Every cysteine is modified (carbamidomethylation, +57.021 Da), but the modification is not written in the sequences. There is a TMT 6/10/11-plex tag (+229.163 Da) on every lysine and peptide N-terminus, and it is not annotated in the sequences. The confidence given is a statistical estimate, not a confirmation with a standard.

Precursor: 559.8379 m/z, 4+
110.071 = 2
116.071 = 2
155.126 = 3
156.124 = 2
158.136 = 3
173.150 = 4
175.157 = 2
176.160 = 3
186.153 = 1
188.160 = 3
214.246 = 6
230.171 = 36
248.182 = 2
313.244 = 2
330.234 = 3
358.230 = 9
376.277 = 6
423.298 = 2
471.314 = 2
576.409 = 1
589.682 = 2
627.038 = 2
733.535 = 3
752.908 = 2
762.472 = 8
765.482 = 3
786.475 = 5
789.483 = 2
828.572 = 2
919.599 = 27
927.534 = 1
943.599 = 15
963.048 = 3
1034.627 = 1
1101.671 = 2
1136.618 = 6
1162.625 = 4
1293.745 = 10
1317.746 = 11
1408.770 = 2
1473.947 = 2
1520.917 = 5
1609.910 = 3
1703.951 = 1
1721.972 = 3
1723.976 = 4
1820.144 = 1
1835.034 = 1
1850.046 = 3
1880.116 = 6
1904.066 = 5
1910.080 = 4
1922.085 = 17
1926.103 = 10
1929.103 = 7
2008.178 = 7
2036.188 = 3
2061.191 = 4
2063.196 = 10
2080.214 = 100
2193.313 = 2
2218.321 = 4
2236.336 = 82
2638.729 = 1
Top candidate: QIKN[+0.9840]GTTDGEKK, secure, 99%
Mods: deamidation on N4 | Calculated monoisotopic mass: 2235.3246 Da | Intensity explained: 44% | Bond coverage: 9 of 11 | Protein: Transcriptional regulator ATRX (ATRX, P46100) | Protein positions: 1034-1045 | Residues whose order the peaks leave open: G5-T6, G9-E10
Annotation: 376.277 y1; 733.535 y2; 919.599 y4; 1034.627 y5; 1293.745 y8; 1408.770 y9; 627.038 y11³⁺; 358.230 b1; 471.314 b2; 828.572 b3; 943.599 b4; 1101.671 b6; 1317.746 b8; 330.234 a1; 2236.336 prec; 230.171 cleaved tag

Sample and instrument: Material from Homo sapiens was analysed. The protein sample was treated with trypsin for digestion. Acquisition was done on Q Exactive HF-X. Fragment m/z values are singly charged equivalents where a charge could be assigned, and as recorded otherwise.